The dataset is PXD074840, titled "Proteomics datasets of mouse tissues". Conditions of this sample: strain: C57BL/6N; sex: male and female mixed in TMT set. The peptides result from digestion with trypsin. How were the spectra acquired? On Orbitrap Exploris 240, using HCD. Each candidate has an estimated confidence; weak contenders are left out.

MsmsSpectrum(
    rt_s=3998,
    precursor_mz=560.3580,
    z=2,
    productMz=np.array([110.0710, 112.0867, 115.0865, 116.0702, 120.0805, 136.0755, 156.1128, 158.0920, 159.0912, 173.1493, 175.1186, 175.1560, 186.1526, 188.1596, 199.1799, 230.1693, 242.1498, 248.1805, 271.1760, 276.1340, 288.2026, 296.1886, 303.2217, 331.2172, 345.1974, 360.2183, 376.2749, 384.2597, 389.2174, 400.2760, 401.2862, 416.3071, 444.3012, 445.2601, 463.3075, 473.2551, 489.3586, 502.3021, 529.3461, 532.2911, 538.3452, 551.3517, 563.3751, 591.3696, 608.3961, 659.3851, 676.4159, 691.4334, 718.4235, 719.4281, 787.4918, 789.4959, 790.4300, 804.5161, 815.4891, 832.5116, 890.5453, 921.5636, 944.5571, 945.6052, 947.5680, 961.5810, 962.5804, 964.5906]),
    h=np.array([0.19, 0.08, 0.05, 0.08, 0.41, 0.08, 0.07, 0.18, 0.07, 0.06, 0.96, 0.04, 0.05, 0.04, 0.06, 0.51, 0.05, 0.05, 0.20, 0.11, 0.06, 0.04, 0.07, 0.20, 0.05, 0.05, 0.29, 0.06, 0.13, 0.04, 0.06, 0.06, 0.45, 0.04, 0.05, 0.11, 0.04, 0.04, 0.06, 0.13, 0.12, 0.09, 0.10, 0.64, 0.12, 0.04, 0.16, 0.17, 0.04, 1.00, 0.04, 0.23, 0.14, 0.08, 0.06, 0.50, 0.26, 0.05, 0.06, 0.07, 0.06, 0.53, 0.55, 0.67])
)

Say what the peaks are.
y1 +R at 175.1186, y2 +L at 288.2026, y3 +L at 401.2862, y4 +Q at 529.3461, y5 +F at 676.4159, y6 +L at 789.4959, b1 +[+229.1629]-T at 331.2172, b2 +L at 444.3012, b3 +F at 591.3696, b4 +Q at 719.4281, b5 +L at 832.5116, y1-NH3 at 158.0920, y2-NH3 at 271.1760, y3-NH3 at 384.2597, y5-NH3 at 659.3851, b5-NH3 at 815.4891, a1 at 303.2217, a2 at 416.3071, a3 at 563.3751, a4 at 691.4334, a5 at 804.5161, parent-H2O^2 at 551.3517, int QL at 242.1498, int FQ at 276.1340, int LFQ at 389.2174, int LFQL at 502.3021, R-NH3 immonium at 112.0867, F immonium at 120.0805, tag ion at 230.1693

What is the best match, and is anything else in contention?
  [+229.1629]-TLFQLLR [confident]

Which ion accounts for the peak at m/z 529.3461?
What appears at m/z 529.3461 is y4, namely the last 4 residues (QLLR), charge 1+.